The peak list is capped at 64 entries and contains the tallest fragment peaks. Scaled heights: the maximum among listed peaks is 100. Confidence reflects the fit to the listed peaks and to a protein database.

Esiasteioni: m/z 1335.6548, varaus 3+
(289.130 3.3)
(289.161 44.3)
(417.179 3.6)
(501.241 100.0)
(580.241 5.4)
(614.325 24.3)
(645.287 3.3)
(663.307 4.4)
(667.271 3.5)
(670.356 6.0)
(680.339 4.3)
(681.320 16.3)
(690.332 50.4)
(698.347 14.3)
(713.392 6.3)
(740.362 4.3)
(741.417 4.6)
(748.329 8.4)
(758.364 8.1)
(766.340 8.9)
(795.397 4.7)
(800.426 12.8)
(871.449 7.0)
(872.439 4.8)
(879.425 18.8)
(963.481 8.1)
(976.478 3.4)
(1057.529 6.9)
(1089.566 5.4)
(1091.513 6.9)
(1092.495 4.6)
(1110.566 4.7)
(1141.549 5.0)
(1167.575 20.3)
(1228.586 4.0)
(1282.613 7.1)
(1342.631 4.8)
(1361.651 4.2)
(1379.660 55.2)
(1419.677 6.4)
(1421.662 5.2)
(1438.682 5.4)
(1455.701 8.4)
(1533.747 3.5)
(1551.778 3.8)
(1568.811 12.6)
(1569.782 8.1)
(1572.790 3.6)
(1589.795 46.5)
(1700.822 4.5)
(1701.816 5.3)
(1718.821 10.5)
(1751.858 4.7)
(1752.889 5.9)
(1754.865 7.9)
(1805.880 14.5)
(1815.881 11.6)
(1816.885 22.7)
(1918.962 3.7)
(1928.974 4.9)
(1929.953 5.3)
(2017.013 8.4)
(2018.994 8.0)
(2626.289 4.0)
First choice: NLGQDGLPSSTASNILWSTGSLSEPIPN[Deamidated]GFYSVIPDNR (secure)
Monoisotopic mass: 4003.9440 Da
Precursor error: -0.3 ppm
Measured neutral mass: 4003.943 Da
Residues the ladder does not order: N1-L7, S9-A12, S18-S21, P25-I26, P35-D36, N37-R38
Identified fragments:
(289.130 3.3) = none
(289.161 44.3) = y2
(417.179 3.6) = internal-PN[Deamidated]GF
(501.241 100.0) = y4
(580.241 5.4) = internal-PN[Deamidated]GFY
(614.325 24.3) = y5
(645.287 3.3) = none
(663.307 4.4) = none
(667.271 3.5) = internal-PN[Deamidated]GFYS
(670.356 6.0) = a7
(680.339 4.3) = b7-H2O
(681.320 16.3) = b7-NH3
(690.332 50.4) = y12(2+)
(698.347 14.3) = b7
(713.392 6.3) = y6
(740.362 4.3) = none
(741.417 4.6) = none
(748.329 8.4) = none
(758.364 8.1) = none
(766.340 8.9) = none
(795.397 4.7) = b8
(800.426 12.8) = y7
(871.449 7.0) = none
(872.439 4.8) = none
(879.425 18.8) = none
(963.481 8.1) = y8
(976.478 3.4) = none
(1057.529 6.9) = none
(1089.566 5.4) = none
(1091.513 6.9) = none
(1092.495 4.6) = none
(1110.566 4.7) = y9
(1141.549 5.0) = b12
(1167.575 20.3) = y10
(1228.586 4.0) = b13
(1282.613 7.1) = y11
(1342.631 4.8) = b14
(1361.651 4.2) = y12-H2O
(1379.660 55.2) = y12
(1419.677 6.4) = none
(1421.662 5.2) = none
(1438.682 5.4) = b15-NH3
(1455.701 8.4) = b15
(1533.747 3.5) = none
(1551.778 3.8) = b16-NH3
(1568.811 12.6) = b16
(1569.782 8.1) = none
(1572.790 3.6) = y14-NH3
(1589.795 46.5) = y14
(1700.822 4.5) = y15-H2O
(1701.816 5.3) = y15-NH3
(1718.821 10.5) = y15
(1751.858 4.7) = none
(1752.889 5.9) = none
(1754.865 7.9) = b17
(1805.880 14.5) = y16
(1815.881 11.6) = none
(1816.885 22.7) = none
(1918.962 3.7) = y17
(1928.974 4.9) = none
(1929.953 5.3) = none
(2017.013 8.4) = none
(2018.994 8.0) = none
(2626.289 4.0) = b26

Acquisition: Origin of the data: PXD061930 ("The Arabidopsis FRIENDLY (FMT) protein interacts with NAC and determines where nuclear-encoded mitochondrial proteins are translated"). Sample species: Arabidopsis thaliana. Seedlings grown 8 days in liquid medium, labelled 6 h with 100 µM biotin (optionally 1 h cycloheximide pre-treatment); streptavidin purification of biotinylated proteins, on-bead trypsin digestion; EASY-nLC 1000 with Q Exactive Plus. Recorded for this sample: material: seedlings; time: 8 days growth, 6 h biotin labelling; medium: liquid medium; extract: streptavidin-purified biotinylated proteins, on-bead trypsin digest. Digestion of the proteins employed trypsin. Data acquired on Q Exactive Plus.